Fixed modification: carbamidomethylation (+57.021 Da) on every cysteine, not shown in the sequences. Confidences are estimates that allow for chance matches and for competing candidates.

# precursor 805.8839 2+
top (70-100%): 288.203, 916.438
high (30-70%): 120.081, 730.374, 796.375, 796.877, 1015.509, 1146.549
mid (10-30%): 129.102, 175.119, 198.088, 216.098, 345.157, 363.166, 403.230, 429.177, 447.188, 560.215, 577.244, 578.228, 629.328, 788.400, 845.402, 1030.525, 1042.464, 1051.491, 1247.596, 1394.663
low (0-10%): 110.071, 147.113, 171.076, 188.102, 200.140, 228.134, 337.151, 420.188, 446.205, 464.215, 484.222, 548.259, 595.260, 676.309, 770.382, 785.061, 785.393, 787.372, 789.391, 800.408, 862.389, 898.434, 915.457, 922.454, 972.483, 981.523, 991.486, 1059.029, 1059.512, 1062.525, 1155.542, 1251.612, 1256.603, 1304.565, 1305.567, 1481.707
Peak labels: prec-H2O^2 = 796.877, y9 = 1042.464, y10 = 1155.542, y11 = 1256.603, y13 = 1481.707, b3-H2O = 337.151
Match: EPQTLDSQIQETSI + a sodium ion in place of a proton (+21.982 Da) (site open)
Certainty: low

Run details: Source organism: Mus musculus. The digesting enzyme was trypsin. Which instrument and fragmentation? Orbitrap Exploris 480 and HCD.